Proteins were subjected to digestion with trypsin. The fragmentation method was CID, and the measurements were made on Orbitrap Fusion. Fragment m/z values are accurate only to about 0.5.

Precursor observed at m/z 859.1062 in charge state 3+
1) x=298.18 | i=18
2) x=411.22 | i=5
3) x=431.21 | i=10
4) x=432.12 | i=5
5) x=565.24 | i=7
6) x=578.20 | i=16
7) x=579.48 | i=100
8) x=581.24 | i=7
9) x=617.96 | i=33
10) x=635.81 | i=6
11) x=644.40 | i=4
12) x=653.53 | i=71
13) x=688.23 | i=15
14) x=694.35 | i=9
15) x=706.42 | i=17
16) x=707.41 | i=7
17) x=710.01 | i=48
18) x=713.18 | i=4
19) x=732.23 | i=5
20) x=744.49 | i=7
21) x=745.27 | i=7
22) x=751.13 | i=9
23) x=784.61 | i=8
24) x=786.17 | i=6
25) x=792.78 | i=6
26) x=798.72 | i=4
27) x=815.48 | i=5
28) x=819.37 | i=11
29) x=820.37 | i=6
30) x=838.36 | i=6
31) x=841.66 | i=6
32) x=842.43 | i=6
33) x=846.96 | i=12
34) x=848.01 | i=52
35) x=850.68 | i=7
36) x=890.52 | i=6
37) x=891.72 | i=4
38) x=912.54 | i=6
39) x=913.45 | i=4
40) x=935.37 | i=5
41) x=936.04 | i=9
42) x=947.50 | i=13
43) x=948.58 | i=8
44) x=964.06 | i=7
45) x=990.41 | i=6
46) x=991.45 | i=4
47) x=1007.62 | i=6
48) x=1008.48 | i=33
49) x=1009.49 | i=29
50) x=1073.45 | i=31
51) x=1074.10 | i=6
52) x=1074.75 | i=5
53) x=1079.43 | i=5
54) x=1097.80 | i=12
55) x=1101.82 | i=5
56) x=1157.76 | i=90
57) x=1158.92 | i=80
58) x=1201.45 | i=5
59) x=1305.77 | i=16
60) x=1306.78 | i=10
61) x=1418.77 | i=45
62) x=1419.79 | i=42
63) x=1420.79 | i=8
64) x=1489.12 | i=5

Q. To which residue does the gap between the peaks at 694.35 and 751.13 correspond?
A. The residue mass of glycine (G) is 57.02, which matches the gap of 56.78.

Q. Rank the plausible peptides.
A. (+229.16)-MGFEGPC(+57.02)PEAIPLGAIQFGQAR
Posterior probability: 99%

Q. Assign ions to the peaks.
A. y4 431.21 | y5 578.20 | y6 706.42 | y7 819.37 | y8 890.52 | y9 947.50 | y11 1157.76 | y11(2+) 579.48 | y12(2+) 635.81 | y15(2+) 784.61 | y20(2+) 1079.43 | b3 565.24 | b4 694.35 | b5 751.13 | b7 1008.48 | b9(2+) 617.96 | b10 1305.77 | b10(2+) 653.53 | b11 1418.77 | b11(2+) 710.01 | b18(2+) 1073.45 | b19(2+) 1101.82 | y6-H2O 688.23 | y6 M+1 707.41 | y7 M+1 820.37 | y8 M+1 891.72 | y9 M+1 948.58 | y11 M+1 1158.92 | b10 M+1 1306.78 | b11 M+1 1419.79